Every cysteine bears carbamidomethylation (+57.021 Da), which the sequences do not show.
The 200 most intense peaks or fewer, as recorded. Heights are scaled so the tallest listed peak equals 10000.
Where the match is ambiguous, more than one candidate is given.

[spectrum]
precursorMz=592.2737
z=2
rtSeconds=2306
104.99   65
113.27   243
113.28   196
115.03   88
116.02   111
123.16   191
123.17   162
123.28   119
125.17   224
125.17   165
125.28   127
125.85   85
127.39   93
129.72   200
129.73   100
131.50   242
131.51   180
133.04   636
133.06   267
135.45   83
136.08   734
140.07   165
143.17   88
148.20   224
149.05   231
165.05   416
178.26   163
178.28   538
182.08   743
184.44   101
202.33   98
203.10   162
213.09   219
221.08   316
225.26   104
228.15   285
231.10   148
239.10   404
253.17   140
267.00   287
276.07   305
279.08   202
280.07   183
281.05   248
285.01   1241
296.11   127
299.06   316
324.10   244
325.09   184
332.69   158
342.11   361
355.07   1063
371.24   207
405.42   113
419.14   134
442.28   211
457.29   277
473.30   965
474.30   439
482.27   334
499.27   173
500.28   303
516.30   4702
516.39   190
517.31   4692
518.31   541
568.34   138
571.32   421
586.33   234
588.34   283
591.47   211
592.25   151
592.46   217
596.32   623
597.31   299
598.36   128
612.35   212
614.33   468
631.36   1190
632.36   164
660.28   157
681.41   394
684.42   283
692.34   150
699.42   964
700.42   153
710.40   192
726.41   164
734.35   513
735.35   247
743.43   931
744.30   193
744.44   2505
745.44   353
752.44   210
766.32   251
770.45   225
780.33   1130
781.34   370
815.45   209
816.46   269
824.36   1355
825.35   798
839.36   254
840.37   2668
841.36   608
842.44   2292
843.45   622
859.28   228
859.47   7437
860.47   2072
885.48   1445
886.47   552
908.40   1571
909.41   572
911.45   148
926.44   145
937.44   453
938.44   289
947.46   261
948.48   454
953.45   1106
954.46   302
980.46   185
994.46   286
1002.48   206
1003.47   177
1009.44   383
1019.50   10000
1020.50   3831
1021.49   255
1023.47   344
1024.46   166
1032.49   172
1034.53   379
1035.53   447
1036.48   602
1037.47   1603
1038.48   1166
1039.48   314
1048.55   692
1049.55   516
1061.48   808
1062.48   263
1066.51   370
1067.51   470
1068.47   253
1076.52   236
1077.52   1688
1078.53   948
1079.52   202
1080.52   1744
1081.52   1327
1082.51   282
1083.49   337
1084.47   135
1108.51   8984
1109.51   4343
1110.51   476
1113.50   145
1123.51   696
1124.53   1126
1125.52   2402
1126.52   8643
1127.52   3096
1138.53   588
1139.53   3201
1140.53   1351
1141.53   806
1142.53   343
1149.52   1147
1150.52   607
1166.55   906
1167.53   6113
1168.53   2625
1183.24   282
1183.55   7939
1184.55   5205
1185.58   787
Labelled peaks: imm C(cam) at 133.04, imm Y at 136.08, y1 at 182.08, a2 at 203.10, b2-H2O at 213.09, b2 at 231.10, int DC at 276.07, y2-H2O at 324.10, y2 at 342.11, int TIR at 371.24, b4-H2O at 482.27, b4 at 500.28, c4-H at 516.30, a5 at 586.33, b5-H2O at 596.32, b5 at 614.33, c5 at 631.36, c5 isotope at 632.36, c6-H at 743.43, c6 at 744.44, c6 isotope at 745.44, z6 at 824.36, z6 isotope at 825.35, y6 at 840.37, b7 at 842.44, c7 at 859.47, c7 isotope at 860.47, z7 at 937.44, z7+H at 938.44, y7 at 953.45, y7 isotope at 954.46, b8 at 1002.48, c8 at 1019.50, c8 isotope at 1020.50, y8-H2O at 1036.48, y8-NH3 at 1037.47, y8-NH3 isotope at 1038.48, y8-NH3 2nd isotope at 1039.48, p at 1183.55, p isotope at 1184.55
Top hit: ETIRNIDCY
Estimated confidence: 0.99
Other contenders: none
Monoisotopic mass: 1182.5339 Da
Share of listed intensity explained: 41%
Cleavages seen: 7 of 8
Protein match: Membrane-bound acylglycerophosphatidylinositol O-acyltransferase MBOAT7 (MBOAT7, Q96N66)
Taxon: Homo sapiens
Neutral mass: 1182.533 Da
Order not shown by the fragments: E1-T2

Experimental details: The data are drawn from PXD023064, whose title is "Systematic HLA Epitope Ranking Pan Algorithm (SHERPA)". The sample was obtained from Homo sapiens. Sample preparation did not include digestion with a protease. The spectra come from Orbitrap Fusion Lumos, and fragmentation was by EThcD.